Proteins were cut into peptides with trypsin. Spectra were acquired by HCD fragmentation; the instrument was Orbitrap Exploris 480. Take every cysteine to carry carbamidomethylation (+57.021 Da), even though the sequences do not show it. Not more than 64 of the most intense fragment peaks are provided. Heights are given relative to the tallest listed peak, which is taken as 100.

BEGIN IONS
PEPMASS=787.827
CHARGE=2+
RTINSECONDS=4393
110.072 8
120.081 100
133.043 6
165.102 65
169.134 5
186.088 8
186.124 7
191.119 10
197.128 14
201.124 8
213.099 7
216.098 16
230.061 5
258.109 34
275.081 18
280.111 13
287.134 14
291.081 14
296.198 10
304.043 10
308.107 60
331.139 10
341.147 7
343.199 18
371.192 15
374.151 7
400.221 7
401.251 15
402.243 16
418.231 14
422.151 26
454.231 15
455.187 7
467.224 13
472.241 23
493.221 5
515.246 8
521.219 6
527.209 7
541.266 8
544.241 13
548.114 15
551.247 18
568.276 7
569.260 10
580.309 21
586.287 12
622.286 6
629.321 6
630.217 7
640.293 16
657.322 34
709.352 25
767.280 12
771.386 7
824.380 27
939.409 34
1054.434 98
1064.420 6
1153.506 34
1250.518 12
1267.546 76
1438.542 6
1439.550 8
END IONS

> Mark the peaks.
467.22  y3 +REY
580.31  y4 +L
709.35  y5 +E
824.38  y6 +D
939.41  y7 +D
1054.43  y8 +D
1153.51  y9 +V
1267.55  y10 +N
308.11  b2 +FC
422.15  b3 +N
521.22  b4 +V
1250.52  y10-NH3
280.11  a2
493.22  a4
275.08  CN internal
374.15  CNV internal
120.08  immonium F
133.04  immonium C(cam)

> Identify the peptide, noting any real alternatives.
1. FCNVDDDELREY, 0.99

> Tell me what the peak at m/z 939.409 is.
At m/z 939.409 the ion is y7, which denotes the last 7 residues (DDELREY), charge 1+.

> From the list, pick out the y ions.
y3, y4, y5, y6, y7, y8, y9 and y10.

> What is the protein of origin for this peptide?
Cullin-associated NEDD8-dissociated protein 1 (cand1, Q802V5), residues 263 to 274.